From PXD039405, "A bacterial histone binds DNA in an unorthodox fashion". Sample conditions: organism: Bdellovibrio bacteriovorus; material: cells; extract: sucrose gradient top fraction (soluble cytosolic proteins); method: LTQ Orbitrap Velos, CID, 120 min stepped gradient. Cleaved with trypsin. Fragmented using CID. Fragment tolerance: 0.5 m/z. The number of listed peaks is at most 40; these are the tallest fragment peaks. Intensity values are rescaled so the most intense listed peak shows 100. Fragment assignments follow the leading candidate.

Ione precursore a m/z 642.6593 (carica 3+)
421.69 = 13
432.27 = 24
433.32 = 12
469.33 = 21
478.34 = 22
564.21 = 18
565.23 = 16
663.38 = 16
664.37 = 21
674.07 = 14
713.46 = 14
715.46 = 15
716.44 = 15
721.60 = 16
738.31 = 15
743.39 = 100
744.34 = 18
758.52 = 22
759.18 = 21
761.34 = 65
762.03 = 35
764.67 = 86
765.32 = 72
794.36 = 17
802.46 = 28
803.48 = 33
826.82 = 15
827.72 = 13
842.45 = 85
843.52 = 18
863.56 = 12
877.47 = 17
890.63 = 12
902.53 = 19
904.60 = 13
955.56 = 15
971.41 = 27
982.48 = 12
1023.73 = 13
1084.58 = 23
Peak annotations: 743.39 [y6]; 842.45 [y7]; 971.41 [y8]; 1084.58 [y9 or b10]; 478.34 [b9++]; 469.33 [b9-H2O++]; 744.34 [y6 iso1]; 843.52 [y7 iso1]; 877.47 [y15++]; 955.56 [b9]; 713.46 [b7]; 674.07 [b12++]; 421.69 [b8++ or y7++]; 890.63 [b16++]
Rank 1: ATVDRGLELEVYNDGFK
Estimated confidence: confident
Other contenders: none in contention
Modifications: none; Precursor error: +1.6 ppm; Matched intensity: 38%; Bond coverage: 7 of 16; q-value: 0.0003; Protein match: Adventurous gliding motility protein U (B9G79_14345, A0A1Z3NB59); Location: 1018-1034; Taxon: Bdellovibrio bacteriovorus; Observed mass: 1924.956 Da; Stretches of unproven order: A1-T2, V3-L7, E8-L9, N13-F16